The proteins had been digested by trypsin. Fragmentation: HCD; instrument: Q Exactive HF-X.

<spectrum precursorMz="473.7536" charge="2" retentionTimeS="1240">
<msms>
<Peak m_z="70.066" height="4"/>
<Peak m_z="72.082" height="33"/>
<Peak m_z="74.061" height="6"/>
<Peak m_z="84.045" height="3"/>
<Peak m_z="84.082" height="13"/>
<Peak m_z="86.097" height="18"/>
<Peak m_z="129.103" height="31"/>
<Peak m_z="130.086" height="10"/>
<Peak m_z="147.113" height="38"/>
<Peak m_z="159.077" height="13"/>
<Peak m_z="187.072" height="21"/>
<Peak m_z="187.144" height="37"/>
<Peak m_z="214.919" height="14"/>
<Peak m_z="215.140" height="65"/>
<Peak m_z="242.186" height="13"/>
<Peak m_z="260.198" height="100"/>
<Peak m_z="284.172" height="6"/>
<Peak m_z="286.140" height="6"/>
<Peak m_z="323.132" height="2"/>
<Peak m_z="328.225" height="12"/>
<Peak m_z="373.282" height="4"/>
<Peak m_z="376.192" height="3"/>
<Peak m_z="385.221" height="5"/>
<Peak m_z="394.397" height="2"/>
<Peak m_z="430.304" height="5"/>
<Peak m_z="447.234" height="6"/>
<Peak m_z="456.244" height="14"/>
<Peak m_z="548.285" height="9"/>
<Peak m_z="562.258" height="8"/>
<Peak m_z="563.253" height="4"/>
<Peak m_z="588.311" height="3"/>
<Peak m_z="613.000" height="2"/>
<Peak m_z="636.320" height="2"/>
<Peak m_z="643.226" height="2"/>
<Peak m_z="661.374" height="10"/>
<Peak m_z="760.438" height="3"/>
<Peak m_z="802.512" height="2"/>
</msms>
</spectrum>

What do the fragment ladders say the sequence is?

Charge 2+ and m/z 473.7536 put the neutral mass of the precursor at 945.493 Da.

y series, read from the C-terminus, starting from water plus a proton (19.018):
y1 147.113: +128.095 = K
y2 284.172: +137.059 = H
y3 385.221: +101.049 = T
y4 548.285: +163.064 = Y
y5 661.374: +113.089 = L/I
y6 760.438: +99.064 = V
The last y ion falls 186.06 short of MH+, which corresponds to a gap that may be W, or A + D, or E + G (this step gives no order)

b series (read from the N-terminus; start 1.007, a proton):
b? 187.072: +186.065 = a gap that may be W, or A + D, or E + G (this step gives no order)
b? 286.140: +99.068 = V

Result: <186.065>VLYTHK, incomplete where a mass is shown. L is written for L/I.

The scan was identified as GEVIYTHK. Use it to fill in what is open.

GE accounts for the 186.065 gap (calc. 186.064).
Peptide mass: 945.492 Da (calculated).

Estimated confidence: near certain, 99%
Ions assigned: imm. V 72.082 | imm. T 74.061 | imm. E-H2O 84.045 | imm. K-NH3 84.082 | imm. L/I 86.097 | y(1)-H2O 129.103 | y(1)-NH3 130.086 | y(1) 147.113 | a(2) 159.077 | b(2) 187.072 | y(2) 284.172 | b(3) 286.140 | y(3) 385.221 | y(4) 548.285 | y(5) 661.374 | y(6) 760.438